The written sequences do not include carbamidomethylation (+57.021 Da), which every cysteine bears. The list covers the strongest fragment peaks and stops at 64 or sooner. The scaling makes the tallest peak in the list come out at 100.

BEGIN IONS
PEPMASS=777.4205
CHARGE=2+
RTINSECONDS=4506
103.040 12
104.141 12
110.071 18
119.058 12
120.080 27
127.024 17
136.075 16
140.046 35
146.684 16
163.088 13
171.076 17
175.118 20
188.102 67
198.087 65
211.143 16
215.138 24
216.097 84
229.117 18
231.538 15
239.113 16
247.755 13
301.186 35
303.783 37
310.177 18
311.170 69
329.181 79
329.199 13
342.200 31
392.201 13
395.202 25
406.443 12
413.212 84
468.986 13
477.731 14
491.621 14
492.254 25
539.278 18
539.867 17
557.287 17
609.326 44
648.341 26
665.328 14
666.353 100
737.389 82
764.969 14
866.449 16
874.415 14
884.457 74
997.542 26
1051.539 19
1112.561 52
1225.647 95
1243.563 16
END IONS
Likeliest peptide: NTILDLFAGPVHTGV - confident, 99%
Modified residues: none; Calculated mass: 1552.8249 Da; Error: +1.0 ppm; Share of listed intensity explained: 73%; Bond coverage: 9 of 14; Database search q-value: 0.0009; Protein: Uricase (LOC116298613, A0A6P8I6M1); Position in protein: 210-224; Measured neutral mass: 1552.826 Da; Order not fixed by the main ion series: N1-T2, P10-V11, H12-V15
Assignments:
y4 413.212
y6 609.326
y7 666.353
y8 737.389
y9 884.457
y10 997.542
y11 1112.561
y12 1225.647
b2 216.097
b3 329.181
b5 557.287
y4-18 395.202
y7-18 648.341
y9-18 866.449
b2-18 198.087
b3-18 311.170
b5-18 539.278
a2 188.102
a3 301.186
int TI 215.138
int LD 229.117
int HT 239.113
int ILD 342.200
int PVHTG 492.254
imm. H 110.071
imm. F 120.080

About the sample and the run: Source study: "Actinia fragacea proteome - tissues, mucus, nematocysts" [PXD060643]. Source species: Actinia fragacea. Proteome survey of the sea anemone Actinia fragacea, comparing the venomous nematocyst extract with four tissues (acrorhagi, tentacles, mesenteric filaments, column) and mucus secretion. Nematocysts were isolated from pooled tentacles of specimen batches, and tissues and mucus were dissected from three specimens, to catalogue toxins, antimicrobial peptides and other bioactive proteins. Conditions of this sample: extract: SDT buffer protein extract, trypsin digest. Proteins were cut into peptides with trypsin. The instrument was Q Exactive HF, and the fragmentation method was HCD.